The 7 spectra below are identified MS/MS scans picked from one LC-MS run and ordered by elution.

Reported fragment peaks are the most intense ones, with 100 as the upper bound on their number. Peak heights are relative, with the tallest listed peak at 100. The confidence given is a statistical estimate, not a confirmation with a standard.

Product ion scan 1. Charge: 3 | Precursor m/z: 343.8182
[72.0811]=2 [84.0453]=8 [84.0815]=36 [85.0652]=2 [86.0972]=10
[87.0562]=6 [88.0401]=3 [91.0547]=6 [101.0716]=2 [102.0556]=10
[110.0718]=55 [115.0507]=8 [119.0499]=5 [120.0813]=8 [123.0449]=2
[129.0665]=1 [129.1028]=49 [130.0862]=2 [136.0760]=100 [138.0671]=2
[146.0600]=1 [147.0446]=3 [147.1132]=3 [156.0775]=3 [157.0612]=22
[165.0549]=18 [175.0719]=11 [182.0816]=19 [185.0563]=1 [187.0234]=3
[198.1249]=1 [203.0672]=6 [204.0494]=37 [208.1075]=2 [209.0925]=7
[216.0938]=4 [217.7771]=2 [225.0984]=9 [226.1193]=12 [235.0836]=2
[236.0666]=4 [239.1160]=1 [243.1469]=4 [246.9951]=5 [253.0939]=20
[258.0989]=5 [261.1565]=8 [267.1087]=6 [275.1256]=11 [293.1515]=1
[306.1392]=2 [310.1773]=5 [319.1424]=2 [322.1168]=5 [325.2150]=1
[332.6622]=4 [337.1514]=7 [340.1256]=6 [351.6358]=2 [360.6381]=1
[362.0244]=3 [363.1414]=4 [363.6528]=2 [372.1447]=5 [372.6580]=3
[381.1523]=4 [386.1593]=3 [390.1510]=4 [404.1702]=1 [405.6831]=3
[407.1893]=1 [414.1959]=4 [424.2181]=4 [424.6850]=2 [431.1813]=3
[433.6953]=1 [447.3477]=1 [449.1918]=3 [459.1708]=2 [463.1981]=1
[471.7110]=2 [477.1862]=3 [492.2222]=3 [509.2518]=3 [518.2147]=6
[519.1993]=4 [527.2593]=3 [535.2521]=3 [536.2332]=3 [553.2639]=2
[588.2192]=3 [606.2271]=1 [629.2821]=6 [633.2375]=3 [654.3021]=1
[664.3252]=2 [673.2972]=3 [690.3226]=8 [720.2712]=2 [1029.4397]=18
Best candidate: SDHHENKY, probability 99%
What each peak is: 182.0816: y1, 310.1773: y2, 424.2181: y3, 553.2639: y4, 690.3226: y5, 414.1959: y6 2+, 471.7110: y7 2+, 203.0672: b2, 340.1256: b3, 477.1862: b4, 606.2271: b5, 720.2712: b6, 360.6381: b6 2+, 424.6850: b7 2+, 293.1515: y2-NH3, 407.1893: y3-NH3, 535.2521: y4-H2O, 536.2332: y4-NH3, 673.2972: y5-NH3, 337.1514: y5-NH3 2+, 405.6831: y6-NH3 2+, 463.1981: y7-NH3 2+, 185.0563: b2-H2O, 322.1168: b3-H2O, 459.1708: b4-H2O, 588.2192: b5-H2O, 351.6358: b6-H2O 2+, 175.0719: a2, 449.1918: a4, 1029.4397: prec, 363.1414: internal HEN-H2O, 381.1523: internal HEN, 386.1593: internal HHE-H2O, 390.1510: internal DHH, 404.1702: internal HHE, 509.2518: internal HENK, 518.2147: internal HHEN, 519.1993: internal DHHE, 84.0453: imm(E-H2O), 84.0815: imm(K-NH3), 87.0562: imm(N), 88.0401: imm(D), 102.0556: imm(E), 110.0718: imm(H), 136.0760: imm(Y)

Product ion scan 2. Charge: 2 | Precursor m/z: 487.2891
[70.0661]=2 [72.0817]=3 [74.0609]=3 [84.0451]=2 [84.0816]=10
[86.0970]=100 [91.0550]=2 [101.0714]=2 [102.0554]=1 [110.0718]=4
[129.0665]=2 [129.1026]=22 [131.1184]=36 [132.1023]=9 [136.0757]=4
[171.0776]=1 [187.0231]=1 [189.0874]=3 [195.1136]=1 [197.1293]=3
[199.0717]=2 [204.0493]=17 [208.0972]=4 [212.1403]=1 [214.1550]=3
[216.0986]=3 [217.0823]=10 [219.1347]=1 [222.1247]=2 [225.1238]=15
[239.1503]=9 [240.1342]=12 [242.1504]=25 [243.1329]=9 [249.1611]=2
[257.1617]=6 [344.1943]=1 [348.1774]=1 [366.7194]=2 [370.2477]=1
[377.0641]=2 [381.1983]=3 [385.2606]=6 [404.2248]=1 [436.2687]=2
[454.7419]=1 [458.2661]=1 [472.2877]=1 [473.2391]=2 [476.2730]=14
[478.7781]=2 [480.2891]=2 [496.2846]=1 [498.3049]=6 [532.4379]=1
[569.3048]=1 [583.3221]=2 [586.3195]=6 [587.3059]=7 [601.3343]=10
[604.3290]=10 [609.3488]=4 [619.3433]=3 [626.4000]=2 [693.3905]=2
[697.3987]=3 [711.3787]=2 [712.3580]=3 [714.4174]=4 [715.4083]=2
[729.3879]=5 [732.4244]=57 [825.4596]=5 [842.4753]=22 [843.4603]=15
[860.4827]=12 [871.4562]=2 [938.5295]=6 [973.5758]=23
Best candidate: LQKQKSEL, probability 99%
What each peak is: 132.1023: y1, 348.1774: y3, 476.2730: y4, 604.3290: y5, 732.4244: y6, 366.7194: y6 2+, 860.4827: y7, 242.1504: b2, 370.2477: b3, 498.3049: b4, 626.4000: b5, 842.4753: b7, 243.1329: y2-H2O, 458.2661: y4-H2O, 586.3195: y5-H2O, 587.3059: y5-NH3, 714.4174: y6-H2O, 843.4603: y7-NH3, 225.1238: b2-NH3, 480.2891: b4-H2O, 214.1550: a2, 478.7781: prec-NH3 2+, 973.5758: prec, 189.0874: internal SE-CO, 199.0717: internal SE-H2O, 217.0823: internal SE, 257.1617: internal QK, 344.1943: internal QKS, 472.2877: internal KQKS, 473.2391: internal QKSE, 84.0451: imm(E-H2O), 84.0816: imm(K-NH3), 86.0970: imm(L/I), 101.0714: imm(Q), 102.0554: imm(E)

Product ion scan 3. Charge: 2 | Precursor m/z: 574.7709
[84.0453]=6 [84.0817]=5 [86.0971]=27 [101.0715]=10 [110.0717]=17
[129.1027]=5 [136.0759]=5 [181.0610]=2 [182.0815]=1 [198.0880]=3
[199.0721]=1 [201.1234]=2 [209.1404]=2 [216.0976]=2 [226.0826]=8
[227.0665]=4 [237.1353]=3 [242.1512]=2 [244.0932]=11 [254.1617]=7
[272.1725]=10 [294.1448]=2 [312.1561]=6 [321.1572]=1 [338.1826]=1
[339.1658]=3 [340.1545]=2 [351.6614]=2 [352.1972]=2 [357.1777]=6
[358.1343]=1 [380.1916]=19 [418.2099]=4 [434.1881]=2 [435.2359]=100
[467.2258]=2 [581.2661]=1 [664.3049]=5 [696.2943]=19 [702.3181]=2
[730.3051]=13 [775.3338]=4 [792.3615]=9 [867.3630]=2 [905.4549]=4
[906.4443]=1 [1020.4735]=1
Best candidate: QDIQNDPRY, probability 99%
What each peak is: 182.0815: y1, 338.1826: y2, 435.2359: y3, 664.3049: y5, 792.3615: y6, 905.4549: y7, 1020.4735: y8, 244.0932: b2, 357.1777: b3, 321.1572: y2-NH3, 418.2099: y3-NH3, 775.3338: y6-NH3, 226.0826: b2-H2O, 227.0665: b2-NH3, 339.1658: b3-H2O, 340.1545: b3-NH3, 467.2258: b4-H2O, 581.2661: b5-H2O, 696.2943: b6-H2O, 101.0715: a1, 216.0976: a2, 242.1512: internal IQ, 254.1617: internal PR, 358.1343: internal QND, 84.0453: imm(Q-NH3), 86.0971: imm(L/I), 136.0759: imm(Y)

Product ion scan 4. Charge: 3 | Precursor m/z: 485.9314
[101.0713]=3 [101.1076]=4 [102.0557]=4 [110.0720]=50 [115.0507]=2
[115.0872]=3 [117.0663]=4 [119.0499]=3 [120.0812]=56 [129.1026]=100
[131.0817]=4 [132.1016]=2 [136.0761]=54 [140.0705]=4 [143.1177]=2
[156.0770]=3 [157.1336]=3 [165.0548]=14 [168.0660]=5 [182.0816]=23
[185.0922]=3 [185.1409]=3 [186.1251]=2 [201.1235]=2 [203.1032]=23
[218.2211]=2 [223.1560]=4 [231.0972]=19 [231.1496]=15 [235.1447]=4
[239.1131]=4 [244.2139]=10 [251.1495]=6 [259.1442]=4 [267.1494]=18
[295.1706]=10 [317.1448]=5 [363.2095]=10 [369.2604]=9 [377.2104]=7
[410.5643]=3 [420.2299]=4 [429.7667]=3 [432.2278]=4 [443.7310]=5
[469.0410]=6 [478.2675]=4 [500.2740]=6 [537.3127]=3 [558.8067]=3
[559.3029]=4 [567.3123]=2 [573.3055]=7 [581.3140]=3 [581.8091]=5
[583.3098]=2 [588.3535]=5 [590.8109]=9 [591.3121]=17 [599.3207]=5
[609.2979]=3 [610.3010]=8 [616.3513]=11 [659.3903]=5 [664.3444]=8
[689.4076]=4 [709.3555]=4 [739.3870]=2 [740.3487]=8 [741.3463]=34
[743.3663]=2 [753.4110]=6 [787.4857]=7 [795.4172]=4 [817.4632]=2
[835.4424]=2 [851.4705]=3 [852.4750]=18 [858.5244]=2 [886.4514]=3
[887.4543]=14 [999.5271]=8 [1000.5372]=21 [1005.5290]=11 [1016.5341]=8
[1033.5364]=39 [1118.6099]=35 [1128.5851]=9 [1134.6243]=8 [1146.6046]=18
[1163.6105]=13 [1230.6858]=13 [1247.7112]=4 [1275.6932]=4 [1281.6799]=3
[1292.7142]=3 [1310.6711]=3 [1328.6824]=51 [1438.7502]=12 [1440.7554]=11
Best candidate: KFFTDRKTHLY, probability 99%
What each peak is: 182.0816: y1, 432.2278: y3, 817.4632: y6, 1033.5364: y8, 590.8109: y9 2+, 664.3444: y10 2+, 795.4172: b6, 581.3140: b9 2+, 581.8091: y9-H2O 2+, 259.1442: b2-NH3, 101.1076: a1, 110.0720: imm(H), 120.0812: imm(F), 136.0761: imm(Y)

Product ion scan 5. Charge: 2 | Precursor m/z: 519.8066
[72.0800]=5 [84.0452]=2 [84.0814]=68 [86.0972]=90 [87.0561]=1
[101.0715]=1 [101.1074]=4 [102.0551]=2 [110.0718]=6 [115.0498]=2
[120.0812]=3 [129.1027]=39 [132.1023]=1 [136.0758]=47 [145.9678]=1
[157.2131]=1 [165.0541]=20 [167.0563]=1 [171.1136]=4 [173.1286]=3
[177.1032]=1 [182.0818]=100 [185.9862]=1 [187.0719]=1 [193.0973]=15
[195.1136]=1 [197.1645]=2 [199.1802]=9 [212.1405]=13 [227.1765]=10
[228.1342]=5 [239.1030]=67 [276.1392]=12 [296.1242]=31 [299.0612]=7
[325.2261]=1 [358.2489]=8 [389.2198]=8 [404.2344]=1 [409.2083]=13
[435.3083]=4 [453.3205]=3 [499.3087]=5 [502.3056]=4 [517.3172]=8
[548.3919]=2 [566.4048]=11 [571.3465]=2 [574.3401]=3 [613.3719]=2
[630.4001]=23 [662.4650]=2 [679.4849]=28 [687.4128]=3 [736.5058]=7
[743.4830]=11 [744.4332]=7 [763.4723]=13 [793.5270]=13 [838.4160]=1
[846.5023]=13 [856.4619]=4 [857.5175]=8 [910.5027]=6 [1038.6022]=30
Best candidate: KM(+15.99)KILLGGY, probability 99%
What each peak is: 182.0818: y1, 239.1030: y2, 296.1242: y3, 409.2083: y4, 763.4723: y7, 910.5027: y8, 276.1392: b2, 404.2344: b3, 517.3172: b4, 630.4001: b5, 743.4830: b6, 857.5175: b8, 212.1405: b2-CH4SO, 453.3205: b4-CH4SO, 499.3087: b4-H2O, 566.4048: b5-CH4SO, 613.3719: b5-NH3, 679.4849: b6-CH4SO, 736.5058: b7-CH4SO, 793.5270: b8-CH4SO, 101.1074: a1, 1038.6022: prec, 87.0561: internal GG-CO, 115.0498: internal GG, 171.1136: internal LG, 199.1802: internal IL-CO, 227.1765: internal IL, 228.1342: internal LGG, 389.2198: internal M(+15.99)KI, 502.3056: internal M(+15.99)KIL, 84.0814: imm(K-NH3), 86.0972: imm(L/I), 136.0758: imm(Y)

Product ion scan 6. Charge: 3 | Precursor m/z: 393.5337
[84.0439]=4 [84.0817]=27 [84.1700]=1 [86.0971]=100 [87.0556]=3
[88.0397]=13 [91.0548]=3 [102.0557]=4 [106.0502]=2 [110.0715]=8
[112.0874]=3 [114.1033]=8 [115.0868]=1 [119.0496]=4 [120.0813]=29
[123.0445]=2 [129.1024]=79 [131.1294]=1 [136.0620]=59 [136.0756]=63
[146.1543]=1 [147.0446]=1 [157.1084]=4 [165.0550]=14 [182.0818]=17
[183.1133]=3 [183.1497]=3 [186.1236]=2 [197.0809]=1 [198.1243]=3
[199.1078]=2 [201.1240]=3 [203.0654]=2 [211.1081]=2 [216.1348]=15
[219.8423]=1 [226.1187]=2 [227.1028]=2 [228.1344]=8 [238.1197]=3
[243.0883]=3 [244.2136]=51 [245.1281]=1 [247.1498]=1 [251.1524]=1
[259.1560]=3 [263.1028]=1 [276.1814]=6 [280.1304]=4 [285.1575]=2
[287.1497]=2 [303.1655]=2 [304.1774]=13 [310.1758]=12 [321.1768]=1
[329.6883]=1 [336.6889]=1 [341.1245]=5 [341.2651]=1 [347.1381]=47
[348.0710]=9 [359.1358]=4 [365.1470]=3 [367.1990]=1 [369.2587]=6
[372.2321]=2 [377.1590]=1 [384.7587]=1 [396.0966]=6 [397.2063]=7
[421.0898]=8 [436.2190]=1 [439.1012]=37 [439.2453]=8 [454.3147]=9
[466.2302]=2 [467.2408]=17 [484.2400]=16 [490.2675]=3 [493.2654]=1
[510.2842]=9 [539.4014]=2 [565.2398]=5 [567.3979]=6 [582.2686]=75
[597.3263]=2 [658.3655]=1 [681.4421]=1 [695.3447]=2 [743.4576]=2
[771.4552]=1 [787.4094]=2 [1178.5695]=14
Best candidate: RFYDLSSKY, probability 99%
What each peak is: 182.0818: y1, 310.1758: y2, 397.2063: y3, 199.1078: y3 2+, 484.2400: y4, 597.3263: y5, 304.1774: b2, 467.2408: b3, 582.2686: b4, 695.3447: b5, 466.2302: y4-H2O, 287.1497: b2-NH3, 565.2398: b4-NH3, 276.1814: a2, 439.2453: a3, 183.1133: internal LS-H2O, 198.1243: internal SK-H2O, 201.1240: internal LS, 216.1348: internal SK, 285.1575: internal SSK-H2O, 303.1655: internal SSK, 84.0817: imm(K-NH3), 86.0971: imm(L/I), 88.0397: imm(D), 112.0874: imm(R-NH3), 120.0813: imm(F), 136.0756: imm(Y)

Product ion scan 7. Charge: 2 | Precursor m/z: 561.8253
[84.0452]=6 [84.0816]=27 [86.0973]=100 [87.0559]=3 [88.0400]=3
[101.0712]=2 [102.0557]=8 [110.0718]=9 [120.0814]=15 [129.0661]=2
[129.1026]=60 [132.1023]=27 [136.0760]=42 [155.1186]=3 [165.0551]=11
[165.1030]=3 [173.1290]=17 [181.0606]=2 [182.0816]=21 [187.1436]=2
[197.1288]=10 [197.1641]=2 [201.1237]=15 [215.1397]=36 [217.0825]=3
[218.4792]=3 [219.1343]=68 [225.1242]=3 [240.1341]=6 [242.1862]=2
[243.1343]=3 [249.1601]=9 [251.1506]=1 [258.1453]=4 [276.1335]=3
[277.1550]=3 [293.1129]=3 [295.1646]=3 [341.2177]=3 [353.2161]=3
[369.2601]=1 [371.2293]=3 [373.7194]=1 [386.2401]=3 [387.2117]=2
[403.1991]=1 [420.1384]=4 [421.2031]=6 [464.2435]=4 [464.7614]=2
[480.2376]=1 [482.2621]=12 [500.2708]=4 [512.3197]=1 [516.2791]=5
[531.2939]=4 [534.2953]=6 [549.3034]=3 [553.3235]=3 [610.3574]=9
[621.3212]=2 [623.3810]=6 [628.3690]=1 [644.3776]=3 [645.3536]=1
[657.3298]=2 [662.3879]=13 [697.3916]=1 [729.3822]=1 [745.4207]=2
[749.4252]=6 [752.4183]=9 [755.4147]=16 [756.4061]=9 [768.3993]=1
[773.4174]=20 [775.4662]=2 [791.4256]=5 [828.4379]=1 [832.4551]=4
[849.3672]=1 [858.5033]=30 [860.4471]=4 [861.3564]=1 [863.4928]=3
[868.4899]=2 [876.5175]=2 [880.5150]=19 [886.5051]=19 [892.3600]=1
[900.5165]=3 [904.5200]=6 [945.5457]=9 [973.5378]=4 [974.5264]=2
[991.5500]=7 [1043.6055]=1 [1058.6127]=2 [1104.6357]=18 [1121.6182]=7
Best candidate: ELKEKYISL, probability 99%
What each peak is: 132.1023: y1, 219.1343: y2, 623.3810: y5, 752.4183: y6, 880.5150: y7, 243.1343: b2, 371.2293: b3, 500.2708: b4, 628.3690: b5, 791.4256: b6, 904.5200: b7, 991.5500: b8, 201.1237: y2-H2O, 863.4928: y7-NH3, 225.1242: b2-H2O, 353.2161: b3-H2O, 482.2621: b4-H2O, 610.3574: b5-H2O, 773.4174: b6-H2O, 387.2117: b6-H2O 2+, 886.5051: b7-H2O, 973.5378: b8-H2O, 974.5264: b8-NH3, 102.0557: a1, 215.1397: a2, 876.5175: a7, 240.1341: internal KE-H2O, 242.1862: internal LK, 249.1601: internal YI-CO, 258.1453: internal KE, 277.1550: internal YI, 386.2401: internal KEK, 534.2953: internal EKYI, 549.3034: internal KEKY, 84.0452: imm(E-H2O), 84.0816: imm(K-NH3), 86.0973: imm(L/I), 136.0760: imm(Y)

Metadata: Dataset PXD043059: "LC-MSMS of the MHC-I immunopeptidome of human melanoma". The origin of the sample is Homo sapiens. Tissue or cell lysis in CHAPS buffer, MHC I immunoprecipitation with W6/32 antibody beads, acid elution, C18 stage-tip peptide isolation; nanoLC-MS/MS on Orbitrap (Q Exactive HF / HF-X), positive mode, data-dependent acquisition. Recorded for this sample: extract: MHC class I immunoprecipitated peptides. A protease was not used on the sample before the peptides were measured.